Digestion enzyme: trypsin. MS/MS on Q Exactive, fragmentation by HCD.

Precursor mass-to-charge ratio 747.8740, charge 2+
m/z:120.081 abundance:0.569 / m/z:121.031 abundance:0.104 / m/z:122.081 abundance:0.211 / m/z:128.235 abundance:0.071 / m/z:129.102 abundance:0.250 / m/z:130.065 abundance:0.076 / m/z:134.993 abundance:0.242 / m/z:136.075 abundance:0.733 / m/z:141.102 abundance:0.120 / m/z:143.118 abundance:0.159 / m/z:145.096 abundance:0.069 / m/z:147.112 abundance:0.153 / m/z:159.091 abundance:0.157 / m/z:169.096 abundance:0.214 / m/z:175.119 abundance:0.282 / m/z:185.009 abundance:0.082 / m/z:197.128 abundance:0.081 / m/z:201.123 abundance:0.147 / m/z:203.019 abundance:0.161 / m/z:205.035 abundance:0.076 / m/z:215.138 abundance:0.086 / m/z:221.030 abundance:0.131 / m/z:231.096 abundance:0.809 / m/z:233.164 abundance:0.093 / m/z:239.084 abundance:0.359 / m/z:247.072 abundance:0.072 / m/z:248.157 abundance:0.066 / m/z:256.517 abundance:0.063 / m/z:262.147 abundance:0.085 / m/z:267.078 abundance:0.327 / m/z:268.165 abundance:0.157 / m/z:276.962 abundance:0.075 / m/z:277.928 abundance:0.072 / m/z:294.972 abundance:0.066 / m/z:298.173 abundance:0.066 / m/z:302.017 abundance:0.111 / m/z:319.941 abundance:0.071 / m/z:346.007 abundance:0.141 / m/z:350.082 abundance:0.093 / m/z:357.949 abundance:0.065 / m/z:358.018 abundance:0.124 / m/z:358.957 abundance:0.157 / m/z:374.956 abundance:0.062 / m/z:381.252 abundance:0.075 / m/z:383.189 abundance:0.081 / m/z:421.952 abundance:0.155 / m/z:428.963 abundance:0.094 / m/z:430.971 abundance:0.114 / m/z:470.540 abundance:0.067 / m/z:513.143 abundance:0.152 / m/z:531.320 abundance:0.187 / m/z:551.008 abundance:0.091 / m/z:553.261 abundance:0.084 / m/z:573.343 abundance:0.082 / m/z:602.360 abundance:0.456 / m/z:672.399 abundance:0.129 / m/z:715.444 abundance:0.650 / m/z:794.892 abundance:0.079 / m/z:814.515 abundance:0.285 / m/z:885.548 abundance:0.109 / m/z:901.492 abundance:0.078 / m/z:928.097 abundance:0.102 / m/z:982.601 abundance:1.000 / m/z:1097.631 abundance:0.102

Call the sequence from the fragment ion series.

The neutral mass calculated from the precursor m/z 747.8740 and charge 2+ is 1493.733 Da.

y ladder (C-terminus first), start = water + proton (19.018):
y1 175.119: +156.101 = R
y2 262.147: +87.028 = S
y ion 531.320: +269.173 = a mass that would fit L/I + R
y ion 602.360: +71.040 = A
y ion 715.444: +113.084 = L/I
y ion 814.515: +99.071 = V
y ion 885.548: +71.033 = A
y ion 982.601: +97.053 = P
y ion 1097.631: +115.030 = D
Spacing between the final y ion and MH+: 397.11 = a gap that this step does not resolve

b fragments, read from the N-terminus, starting with one proton (1.007):
b2 267.078: +266.071 = a mass that would fit C + Y
b4 513.143: +246.065 = a mass that would fit D + M

b 267.078 plus y 1097.631 differs from the neutral mass plus two protons by 131.04 = M

The steps fix (266.071 Da)MDPAVLA(269.173 Da)SR, where a mass stands for residues that they leave open. L = Leu or Ile.

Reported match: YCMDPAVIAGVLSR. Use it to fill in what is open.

266.071 = YC (calculated 266.073)
269.173 = GVL (calculated 269.174)
The whole peptide comes to 1493.737 Da, against 1493.733 measured.

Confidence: secure, 99%
Annotated peaks: 136.075 = imm(Y), 141.102 = int PA-CO, 169.096 = int PA, 175.119 = y1+, 201.123 = int LS, 239.084 = a2+, 247.072 = int MD, 262.147 = y2+, 267.078 = b2+, 268.165 = int PAV, 350.082 = int CMD, 381.252 = int PAVI, 383.189 = int DPAV, 513.143 = b4+, 531.320 = y5+, 602.360 = y6+, 715.444 = y7+, 814.515 = y8+, 885.548 = y9+, 982.601 = y10+, 1097.631 = y11+